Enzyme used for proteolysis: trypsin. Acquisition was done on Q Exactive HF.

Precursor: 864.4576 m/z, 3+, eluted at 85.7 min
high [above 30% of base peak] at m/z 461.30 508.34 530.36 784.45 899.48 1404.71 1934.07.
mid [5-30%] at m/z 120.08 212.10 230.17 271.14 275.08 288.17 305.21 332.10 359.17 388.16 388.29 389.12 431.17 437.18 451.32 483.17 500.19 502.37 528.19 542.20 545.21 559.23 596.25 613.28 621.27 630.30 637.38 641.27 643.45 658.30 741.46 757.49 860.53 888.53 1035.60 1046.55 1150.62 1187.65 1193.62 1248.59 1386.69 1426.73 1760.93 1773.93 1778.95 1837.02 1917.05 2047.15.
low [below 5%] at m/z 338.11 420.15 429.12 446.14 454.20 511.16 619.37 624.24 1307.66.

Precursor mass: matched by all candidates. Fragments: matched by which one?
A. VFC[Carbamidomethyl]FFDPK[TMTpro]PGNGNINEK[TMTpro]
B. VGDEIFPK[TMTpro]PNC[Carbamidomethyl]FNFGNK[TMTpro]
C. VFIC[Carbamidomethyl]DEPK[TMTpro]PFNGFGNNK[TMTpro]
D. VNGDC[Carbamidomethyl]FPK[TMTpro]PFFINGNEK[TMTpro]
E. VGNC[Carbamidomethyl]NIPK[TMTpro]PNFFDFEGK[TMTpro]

Option E, VGNC[Carbamidomethyl]NIPK[TMTpro]PNFFDFEGK[TMTpro]. b and y ion matches: 2 for A, 1 for B, 1 for C, 2 for D and 17 for E.

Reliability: firm
Peak assignments:
120.08,immonium F
212.10,internal PN
271.14,b3
275.08,internal NC[Carbamidomethyl]
305.21,whole tag
332.10,internal GNC[Carbamidomethyl]
359.17,internal PNF
388.16,internal C[Carbamidomethyl]NI
389.12,internal NC[Carbamidomethyl]N
431.17,b4
446.14,internal GNC[Carbamidomethyl]N
451.32,y1
502.37,internal PK[TMTpro]-CO
508.34,y2
528.19,b5-NH3
530.36,internal PK[TMTpro]
545.21,b5
619.37,y3-H2O
621.27,internal PNFFD
630.30,a6
637.38,y3
641.27,b6-NH3
643.45,internal IPK[TMTpro]
658.30,b6
741.46,internal PK[TMTpro]PN
757.49,internal NIPK[TMTpro]
784.45,y4
888.53,internal PK[TMTpro]PNF
899.48,y5
1035.60,internal PK[TMTpro]PNFF
1046.55,y6
1187.65,b8
1193.62,y7
1307.66,y8
1386.69,y9-H2O
1404.71,y9
1837.02,y10
1917.05,y11-NH3
1934.07,y11
2047.15,y12